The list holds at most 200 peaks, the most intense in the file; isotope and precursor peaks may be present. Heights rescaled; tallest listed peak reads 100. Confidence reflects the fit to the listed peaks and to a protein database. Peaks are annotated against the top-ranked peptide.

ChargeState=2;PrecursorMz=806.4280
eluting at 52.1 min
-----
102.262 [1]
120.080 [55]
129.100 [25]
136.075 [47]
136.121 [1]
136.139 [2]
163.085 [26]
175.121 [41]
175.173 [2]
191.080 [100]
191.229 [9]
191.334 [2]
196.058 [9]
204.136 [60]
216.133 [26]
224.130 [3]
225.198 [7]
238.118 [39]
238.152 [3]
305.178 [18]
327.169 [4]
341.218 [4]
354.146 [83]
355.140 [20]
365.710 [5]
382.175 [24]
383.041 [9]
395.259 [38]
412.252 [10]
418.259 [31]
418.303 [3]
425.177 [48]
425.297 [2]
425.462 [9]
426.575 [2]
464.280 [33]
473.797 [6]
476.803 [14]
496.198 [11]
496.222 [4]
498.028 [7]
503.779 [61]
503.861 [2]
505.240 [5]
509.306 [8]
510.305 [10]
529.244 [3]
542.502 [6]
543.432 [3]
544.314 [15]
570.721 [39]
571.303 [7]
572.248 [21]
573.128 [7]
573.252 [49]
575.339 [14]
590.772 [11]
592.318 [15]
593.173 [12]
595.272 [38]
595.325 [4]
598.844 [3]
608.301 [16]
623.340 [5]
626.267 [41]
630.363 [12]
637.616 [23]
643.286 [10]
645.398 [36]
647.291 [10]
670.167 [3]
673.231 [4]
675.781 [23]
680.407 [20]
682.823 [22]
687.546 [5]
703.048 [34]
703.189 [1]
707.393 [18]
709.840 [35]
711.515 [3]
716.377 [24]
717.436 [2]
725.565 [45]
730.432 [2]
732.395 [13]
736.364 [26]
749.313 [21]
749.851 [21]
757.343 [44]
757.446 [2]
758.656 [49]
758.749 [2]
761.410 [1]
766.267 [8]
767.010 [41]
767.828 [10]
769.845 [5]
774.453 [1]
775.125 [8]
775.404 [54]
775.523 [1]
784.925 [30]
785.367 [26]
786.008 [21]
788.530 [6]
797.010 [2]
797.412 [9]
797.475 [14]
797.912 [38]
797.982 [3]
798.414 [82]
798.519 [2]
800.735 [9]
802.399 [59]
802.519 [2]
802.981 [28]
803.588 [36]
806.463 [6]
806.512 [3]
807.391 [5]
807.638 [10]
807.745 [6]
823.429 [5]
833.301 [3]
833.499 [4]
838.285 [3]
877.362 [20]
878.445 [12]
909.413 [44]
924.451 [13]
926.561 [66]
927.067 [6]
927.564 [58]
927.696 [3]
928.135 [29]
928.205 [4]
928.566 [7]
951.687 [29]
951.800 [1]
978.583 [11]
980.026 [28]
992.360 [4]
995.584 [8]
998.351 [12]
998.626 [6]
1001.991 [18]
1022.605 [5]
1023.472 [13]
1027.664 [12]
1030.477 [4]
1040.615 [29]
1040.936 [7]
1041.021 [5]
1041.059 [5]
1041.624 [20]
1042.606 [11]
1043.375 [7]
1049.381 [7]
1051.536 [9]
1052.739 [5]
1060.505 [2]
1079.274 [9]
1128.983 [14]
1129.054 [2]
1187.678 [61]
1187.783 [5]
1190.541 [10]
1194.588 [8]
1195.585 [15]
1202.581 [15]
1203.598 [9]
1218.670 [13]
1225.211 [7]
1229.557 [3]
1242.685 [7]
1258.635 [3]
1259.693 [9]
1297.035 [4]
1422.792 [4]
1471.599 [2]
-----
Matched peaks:
F immonium	120.080
Y immonium	136.075
a1+	163.085
b1+	191.080
y2+	204.136
y3+	305.178
internal-GGLL	341.218
b2+	354.146
internal-YAF	382.175
y4+	418.259
b3+	425.177
internal-PLAGGL	509.306
b4+	572.248
y7+	645.398
precursor-H2O++	797.412
precursor-NH3++	797.912
y10+	926.561
y10+ M+1	927.564
y11-H2O+	1022.605
y11+	1040.615
y12+	1187.678
b11+	1194.588
Best match: (+43.01)-FYAFNPLAGGLLTGK
Confidence: 0.90
Modified residues: carbamylation on the N-terminus
Calculated mass: 1610.8457 Da
Mass error: -2.6 ppm
Protein's organism: Homo sapiens
Observed mass: 1610.841 Da

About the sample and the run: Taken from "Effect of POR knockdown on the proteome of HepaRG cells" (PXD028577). The sample derives from Homo sapiens. Proteomic effects of CRISPR/Cas9-mediated POR knockdown in the human hepatic cell line HepaRG were studied. Two independent POR knockdown lines were compared with a vector control line using label-free LC-MS/MS, with three biological replicates each. Conditions of this sample: strain: HepaRG; material: differentiated HepaRG cells. The protease used was trypsin. Spectrometer: 6550 iFunnel Q-TOF LC/MS.